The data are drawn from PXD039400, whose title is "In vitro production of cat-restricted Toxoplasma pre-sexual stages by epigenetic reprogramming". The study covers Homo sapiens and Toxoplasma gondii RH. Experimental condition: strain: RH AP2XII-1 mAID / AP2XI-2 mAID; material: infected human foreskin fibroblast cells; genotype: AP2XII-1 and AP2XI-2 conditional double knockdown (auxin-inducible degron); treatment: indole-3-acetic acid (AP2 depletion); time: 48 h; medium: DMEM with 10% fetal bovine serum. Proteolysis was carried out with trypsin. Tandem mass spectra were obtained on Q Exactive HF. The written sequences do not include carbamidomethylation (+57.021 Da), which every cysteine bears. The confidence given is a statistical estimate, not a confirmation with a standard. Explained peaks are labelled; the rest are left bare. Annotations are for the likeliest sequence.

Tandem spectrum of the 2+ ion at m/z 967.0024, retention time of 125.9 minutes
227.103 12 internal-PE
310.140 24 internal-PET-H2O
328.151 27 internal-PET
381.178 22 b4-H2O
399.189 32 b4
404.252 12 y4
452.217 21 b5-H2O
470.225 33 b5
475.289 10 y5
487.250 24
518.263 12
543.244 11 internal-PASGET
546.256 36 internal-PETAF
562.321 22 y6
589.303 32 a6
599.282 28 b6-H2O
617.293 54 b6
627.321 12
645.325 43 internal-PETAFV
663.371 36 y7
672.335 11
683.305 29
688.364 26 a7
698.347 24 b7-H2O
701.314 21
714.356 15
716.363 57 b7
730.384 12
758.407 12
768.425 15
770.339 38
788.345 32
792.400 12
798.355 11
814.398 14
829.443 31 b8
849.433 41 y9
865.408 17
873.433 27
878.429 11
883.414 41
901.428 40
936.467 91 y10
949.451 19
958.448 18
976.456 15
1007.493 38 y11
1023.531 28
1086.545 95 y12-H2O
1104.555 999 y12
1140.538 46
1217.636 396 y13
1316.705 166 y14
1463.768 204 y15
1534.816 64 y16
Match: APETAFVLPASGETSASLGK (99%)
PTMs: none | Elemental formula: C85H137N21O30 | Calculated mass: 1931.9840 Da | Share of listed intensity explained: 84% | Backbone bonds with an ion: 12 of 19 | Observed mass: 1931.990 Da | Stretches of unproven order: A1-T4, G12-E13, S17-K20